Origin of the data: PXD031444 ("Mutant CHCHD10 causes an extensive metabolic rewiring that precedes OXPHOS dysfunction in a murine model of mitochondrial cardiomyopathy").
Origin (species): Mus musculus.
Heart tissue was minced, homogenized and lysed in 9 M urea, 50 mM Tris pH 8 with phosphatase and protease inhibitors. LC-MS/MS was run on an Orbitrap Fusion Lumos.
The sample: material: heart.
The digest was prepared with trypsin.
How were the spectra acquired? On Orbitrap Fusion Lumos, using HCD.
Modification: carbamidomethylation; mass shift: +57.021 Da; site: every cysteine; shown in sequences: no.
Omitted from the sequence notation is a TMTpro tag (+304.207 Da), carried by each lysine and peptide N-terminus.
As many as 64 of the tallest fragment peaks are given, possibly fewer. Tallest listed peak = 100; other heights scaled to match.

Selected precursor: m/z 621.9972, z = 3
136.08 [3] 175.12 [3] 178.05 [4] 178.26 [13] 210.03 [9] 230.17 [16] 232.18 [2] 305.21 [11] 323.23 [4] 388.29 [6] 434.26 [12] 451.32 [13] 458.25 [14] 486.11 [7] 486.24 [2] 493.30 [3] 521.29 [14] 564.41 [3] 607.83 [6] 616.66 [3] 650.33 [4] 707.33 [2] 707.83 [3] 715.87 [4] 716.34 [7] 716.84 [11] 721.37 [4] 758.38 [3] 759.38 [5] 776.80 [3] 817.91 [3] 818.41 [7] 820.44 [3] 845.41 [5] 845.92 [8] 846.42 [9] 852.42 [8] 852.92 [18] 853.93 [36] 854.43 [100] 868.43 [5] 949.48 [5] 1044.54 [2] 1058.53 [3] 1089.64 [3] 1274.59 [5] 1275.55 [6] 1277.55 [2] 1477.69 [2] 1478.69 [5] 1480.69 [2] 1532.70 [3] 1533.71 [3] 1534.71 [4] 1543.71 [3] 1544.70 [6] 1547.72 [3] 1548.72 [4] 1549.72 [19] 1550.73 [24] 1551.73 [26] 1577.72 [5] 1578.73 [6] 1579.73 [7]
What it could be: unidentified
Measured neutral mass: 1862.970 Da